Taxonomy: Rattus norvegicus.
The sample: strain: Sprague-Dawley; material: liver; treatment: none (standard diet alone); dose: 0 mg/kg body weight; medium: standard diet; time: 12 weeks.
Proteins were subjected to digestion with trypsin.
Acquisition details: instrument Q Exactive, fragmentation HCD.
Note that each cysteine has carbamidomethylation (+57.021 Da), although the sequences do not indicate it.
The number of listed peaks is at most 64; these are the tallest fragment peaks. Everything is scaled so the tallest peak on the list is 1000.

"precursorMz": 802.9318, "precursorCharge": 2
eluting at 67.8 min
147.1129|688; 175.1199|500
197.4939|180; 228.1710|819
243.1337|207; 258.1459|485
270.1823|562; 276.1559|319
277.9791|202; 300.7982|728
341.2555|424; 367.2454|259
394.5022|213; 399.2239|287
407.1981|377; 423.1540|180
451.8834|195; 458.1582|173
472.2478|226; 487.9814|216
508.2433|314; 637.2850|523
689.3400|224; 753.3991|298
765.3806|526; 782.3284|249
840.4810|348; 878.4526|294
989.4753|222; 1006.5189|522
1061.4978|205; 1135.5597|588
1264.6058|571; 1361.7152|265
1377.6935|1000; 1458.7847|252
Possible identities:
1) VKLEEQLKETMEK (almost certain, 99%)
Modifications: none
Molecular formula: C69H121N17O24S
Matched intensity: 62%
Backbone bonds with an ion: 12 of 12
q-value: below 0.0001
Protein: GrpE protein homolog 1, mitochondrial (Grpel1, P97576)
Organism: Rattus norvegicus
Measured neutral mass: 1603.849 Da
Residues whose order the peaks leave open: none
Assignments:
147.1129|688 (y1); 175.1199|500 (?)
197.4939|180 (?); 228.1710|819 (b2)
243.1337|207 (int LE); 258.1459|485 (y2-H2O)
270.1823|562 (?); 276.1559|319 (y2)
277.9791|202 (?); 300.7982|728 (?)
341.2555|424 (b3); 367.2454|259 (?)
394.5022|213 (?); 399.2239|287 (?)
407.1981|377 (y3); 423.1540|180 (?)
451.8834|195 (?); 458.1582|173 (?)
472.2478|226 (?); 487.9814|216 (?)
508.2433|314 (y4); 637.2850|523 (y5)
689.3400|224 (y11++); 753.3991|298 (y12++)
765.3806|526 (y6); 782.3284|249 (?)
840.4810|348 (b7); 878.4526|294 (y7)
989.4753|222 (?); 1006.5189|522 (y8)
1061.4978|205 (?); 1135.5597|588 (y9)
1264.6058|571 (y10); 1361.7152|265 (?)
1377.6935|1000 (y11); 1458.7847|252 (?)